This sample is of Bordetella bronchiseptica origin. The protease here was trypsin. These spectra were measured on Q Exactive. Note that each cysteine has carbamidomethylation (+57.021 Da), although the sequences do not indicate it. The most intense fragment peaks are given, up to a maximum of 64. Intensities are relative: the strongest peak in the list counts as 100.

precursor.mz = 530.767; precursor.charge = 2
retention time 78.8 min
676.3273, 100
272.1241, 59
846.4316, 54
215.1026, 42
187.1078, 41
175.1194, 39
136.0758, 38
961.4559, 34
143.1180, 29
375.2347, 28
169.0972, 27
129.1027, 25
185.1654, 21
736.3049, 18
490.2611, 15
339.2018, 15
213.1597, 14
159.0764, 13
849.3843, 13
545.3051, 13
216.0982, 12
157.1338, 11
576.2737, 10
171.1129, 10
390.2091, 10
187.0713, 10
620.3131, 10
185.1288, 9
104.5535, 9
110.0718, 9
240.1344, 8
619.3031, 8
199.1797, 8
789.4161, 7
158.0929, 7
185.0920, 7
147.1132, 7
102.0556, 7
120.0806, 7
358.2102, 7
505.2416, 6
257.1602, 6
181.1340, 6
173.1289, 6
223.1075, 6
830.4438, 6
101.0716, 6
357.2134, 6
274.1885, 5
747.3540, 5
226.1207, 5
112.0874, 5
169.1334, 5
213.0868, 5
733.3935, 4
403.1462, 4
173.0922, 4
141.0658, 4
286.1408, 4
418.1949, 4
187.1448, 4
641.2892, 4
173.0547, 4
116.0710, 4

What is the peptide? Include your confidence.
VDGLGEDTVR
Conf.: 99%

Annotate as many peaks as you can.
y6 at 676.33, b3 at 272.12, y8 at 846.43, b2 at 215.10, a2 at 187.11, y1 at 175.12, y9 at 961.46, int GL-CO at 143.12, y3 at 375.23, y4 at 490.26, int GE-CO at 159.08, int GL at 171.11, int GE at 187.07, y5 at 619.30, y7 at 789.42, y1-NH3 at 158.09, imm. E at 102.06, y3-NH3 at 358.21, y2-NH3 at 257.16, y2 at 274.19, imm. R-NH3 at 112.09, int GEDT at 403.15, int DGL at 286.14, int DG at 173.05

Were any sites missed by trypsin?
There are none.

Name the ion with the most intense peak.
At m/z 676.3273 the ion is y6, which denotes the last 6 residues (GEDTVR), charge 1+.